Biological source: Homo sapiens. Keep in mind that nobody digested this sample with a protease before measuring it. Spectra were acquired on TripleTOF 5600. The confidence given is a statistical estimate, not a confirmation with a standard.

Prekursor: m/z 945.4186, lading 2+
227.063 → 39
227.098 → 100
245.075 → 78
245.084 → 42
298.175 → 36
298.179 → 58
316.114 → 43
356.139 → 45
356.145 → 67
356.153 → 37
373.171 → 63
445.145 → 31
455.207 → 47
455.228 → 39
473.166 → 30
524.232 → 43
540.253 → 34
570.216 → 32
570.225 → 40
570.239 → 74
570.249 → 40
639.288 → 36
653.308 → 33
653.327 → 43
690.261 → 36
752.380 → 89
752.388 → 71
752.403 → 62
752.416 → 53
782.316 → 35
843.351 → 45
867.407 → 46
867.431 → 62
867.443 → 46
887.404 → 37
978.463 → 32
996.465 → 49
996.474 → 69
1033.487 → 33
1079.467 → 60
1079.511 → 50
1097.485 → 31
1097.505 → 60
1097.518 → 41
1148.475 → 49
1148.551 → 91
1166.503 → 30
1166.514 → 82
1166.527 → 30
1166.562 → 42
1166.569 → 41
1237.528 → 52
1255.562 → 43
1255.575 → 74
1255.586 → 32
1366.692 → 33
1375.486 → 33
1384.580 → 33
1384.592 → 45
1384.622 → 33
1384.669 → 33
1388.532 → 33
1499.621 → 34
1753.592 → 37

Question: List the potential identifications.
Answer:
#1 SPLPEEVDETSAEDEGVS | 99%

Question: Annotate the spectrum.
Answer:
752.380 b7
570.239 int. PEEVD
1255.575 b12
356.145 int. PEE
373.171 y4-H2O
1097.505 b10
1237.528 y12
1079.511 b10-H2O
996.465 b9
455.207 int. PEEV
867.407 b8
316.114 int. AED
298.175 b3
1499.621 b14
653.308 b6
1384.622 b13
978.463 b9-H2O
1166.527 b11-H2O

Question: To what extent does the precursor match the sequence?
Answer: The theoretical m/z is 945.4104, which gives an error of +8.7 ppm.

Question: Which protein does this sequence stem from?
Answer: Chloride intracellular channel protein 1 (CLIC1, O00299), residues 146 to 163.

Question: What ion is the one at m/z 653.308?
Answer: The ion b6 gives the peak at m/z 653.308; it corresponds to the first 6 residues (SPLPEE), charge 1+.